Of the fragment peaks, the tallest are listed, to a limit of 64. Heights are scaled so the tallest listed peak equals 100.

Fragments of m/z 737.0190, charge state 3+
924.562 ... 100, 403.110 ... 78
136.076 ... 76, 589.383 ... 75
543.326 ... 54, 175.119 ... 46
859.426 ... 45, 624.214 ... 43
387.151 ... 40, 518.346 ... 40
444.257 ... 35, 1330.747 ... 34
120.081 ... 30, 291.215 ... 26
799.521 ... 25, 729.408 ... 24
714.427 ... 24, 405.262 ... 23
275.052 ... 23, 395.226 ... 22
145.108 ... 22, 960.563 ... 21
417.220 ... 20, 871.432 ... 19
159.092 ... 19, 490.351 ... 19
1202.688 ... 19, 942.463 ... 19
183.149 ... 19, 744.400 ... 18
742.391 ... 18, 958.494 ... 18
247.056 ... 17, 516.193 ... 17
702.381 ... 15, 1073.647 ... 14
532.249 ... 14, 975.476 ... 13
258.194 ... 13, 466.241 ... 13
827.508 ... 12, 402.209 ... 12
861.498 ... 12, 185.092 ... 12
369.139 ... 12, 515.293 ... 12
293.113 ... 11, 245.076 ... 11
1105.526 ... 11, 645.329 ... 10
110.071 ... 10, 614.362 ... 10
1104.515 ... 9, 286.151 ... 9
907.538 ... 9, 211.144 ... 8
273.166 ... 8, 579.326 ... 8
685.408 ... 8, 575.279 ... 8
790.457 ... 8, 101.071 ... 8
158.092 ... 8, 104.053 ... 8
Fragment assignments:
Y immonium: 136.076
b4: 543.326
y1: 175.119
b3: 444.257
b5: 729.408
whole tag: 145.108
y6: 871.432
W immonium: 159.092
y7: 942.463
y5: 742.391
b7: 975.476
y3: 466.241
y8: 1105.526
b8: 1104.515
y2-NH3: 286.151
y4: 579.326
Q immonium: 101.071
y1-NH3: 158.092
M immonium: 104.053
Candidate peptides:
- [iTRAQ4plex]-VAEVWMDEYAEYIYQR - high
Theoretical neutral mass: 2208.0319 Da
Cleavages seen: 11 of 15
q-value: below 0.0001

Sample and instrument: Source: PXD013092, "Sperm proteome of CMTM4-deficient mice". The biological material was derived from Mus musculus. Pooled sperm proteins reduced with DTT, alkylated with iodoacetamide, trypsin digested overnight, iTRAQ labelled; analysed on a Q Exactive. Sample conditions: material: sperm; itraq mix: Cmtm4 knockout and wild type. Proteins were proteolysed with trypsin. Data acquired on Q Exactive.